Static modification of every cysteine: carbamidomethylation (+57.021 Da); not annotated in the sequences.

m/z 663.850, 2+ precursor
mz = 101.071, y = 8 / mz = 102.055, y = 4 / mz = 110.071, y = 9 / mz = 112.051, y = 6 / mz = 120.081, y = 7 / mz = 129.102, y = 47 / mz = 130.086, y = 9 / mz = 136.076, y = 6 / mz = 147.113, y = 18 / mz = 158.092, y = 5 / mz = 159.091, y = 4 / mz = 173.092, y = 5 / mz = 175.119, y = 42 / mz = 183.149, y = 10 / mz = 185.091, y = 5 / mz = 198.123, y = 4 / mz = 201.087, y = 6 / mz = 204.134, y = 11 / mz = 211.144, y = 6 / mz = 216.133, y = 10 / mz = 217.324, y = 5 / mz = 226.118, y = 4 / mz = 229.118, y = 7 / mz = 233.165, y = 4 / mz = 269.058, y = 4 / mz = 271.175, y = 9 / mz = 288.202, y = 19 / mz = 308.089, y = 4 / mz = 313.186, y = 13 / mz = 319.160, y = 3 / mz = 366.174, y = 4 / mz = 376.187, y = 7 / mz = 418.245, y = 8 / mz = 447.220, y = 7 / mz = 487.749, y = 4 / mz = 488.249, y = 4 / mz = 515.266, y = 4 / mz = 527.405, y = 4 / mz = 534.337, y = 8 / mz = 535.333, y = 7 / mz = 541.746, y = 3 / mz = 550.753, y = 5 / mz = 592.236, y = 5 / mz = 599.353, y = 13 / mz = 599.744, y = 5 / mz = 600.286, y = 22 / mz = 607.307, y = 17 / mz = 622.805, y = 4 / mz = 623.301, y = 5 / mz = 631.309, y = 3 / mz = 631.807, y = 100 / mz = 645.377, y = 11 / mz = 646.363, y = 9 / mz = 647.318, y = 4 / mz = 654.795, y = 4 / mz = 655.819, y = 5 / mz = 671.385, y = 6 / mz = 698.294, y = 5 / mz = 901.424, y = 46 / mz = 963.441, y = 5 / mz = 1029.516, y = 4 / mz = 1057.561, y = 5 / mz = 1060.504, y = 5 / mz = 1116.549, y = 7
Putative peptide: LPSKPDIEGADGK, probability 99%
PTMs: none; Calculated monoisotopic mass: 1325.6827 Da; Intensity explained: 32%; Bonds covered: 8 of 12; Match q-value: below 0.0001; From protein: AHNAK nucleoprotein (ahnak, F1QZ50); Residues: 686-698; Taxon: Danio rerio; Measured neutral mass: 1325.685 Da
Ion assignments: 147.113 y1 +K, 204.134 y2 +G, 319.160 y3 +D, 447.220 y5 +GA, 901.424 y9, 1029.516 y10 +K, 515.266 y10(2+), 1116.549 y11 +S, 607.307 y12(2+) +P, 211.144 b2 +LP, 129.102 y1-H2O, 130.086 y1-NH3, 183.149 a2, 313.186 internal-PSK, 102.055 Imm-E

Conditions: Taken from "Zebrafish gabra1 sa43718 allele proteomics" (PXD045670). The sample was obtained from Danio rerio. Sample details: material: whole brain homogenate. For digestion, trypsin was used. Recorded on Q Exactive.